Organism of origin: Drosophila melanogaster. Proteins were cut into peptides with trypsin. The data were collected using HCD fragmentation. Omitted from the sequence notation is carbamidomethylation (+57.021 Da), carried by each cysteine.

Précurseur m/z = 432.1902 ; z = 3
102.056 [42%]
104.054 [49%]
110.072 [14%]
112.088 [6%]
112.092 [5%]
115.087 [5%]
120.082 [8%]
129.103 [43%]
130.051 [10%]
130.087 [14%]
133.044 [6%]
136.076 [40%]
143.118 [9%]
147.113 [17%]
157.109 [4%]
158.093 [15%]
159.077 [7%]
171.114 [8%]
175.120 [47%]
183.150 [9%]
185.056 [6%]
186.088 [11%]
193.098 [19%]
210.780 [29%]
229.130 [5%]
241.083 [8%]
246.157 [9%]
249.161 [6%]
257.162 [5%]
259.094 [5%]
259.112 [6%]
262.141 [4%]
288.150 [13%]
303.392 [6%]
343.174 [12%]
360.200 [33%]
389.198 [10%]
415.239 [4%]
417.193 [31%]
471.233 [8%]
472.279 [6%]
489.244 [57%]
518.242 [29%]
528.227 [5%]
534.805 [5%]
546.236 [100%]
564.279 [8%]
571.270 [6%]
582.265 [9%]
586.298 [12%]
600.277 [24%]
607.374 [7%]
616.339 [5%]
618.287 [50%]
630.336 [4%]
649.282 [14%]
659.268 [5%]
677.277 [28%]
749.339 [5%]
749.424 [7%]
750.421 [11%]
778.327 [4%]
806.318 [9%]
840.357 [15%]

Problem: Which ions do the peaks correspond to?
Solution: 175.120: y1, 246.157: y2, 360.200: y3, 489.244: y4, 618.287: y5, 288.150: b2, 417.193: b3, 546.236: b4, 677.277: b5, 806.318: b6, 157.109: y1-H2O, 158.093: y1-NH3, 229.130: y2-NH3, 343.174: y3-NH3, 471.233: y4-H2O, 600.277: y5-H2O, 528.227: b4-H2O, 659.268: b5-H2O, 389.198: a3, 518.242: a4, 649.282: a5, 778.327: a6, 186.088: int(NA), 241.083: int(EE-H2O), 259.094: int(EE), 102.056: immonium E, 104.054: immonium M, 112.088: immonium R-NH3

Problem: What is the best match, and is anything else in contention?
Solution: RMEEMEENAR [99%]

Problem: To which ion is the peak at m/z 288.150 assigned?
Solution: m/z 288.150 represents b2, namely the first 2 residues (RM), charge 1+.

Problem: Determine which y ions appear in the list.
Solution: y1, y2, y3, y4 and y5.

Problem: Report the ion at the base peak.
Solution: m/z 546.236, ion b4, the first 4 residues (RMEE), charge 1+.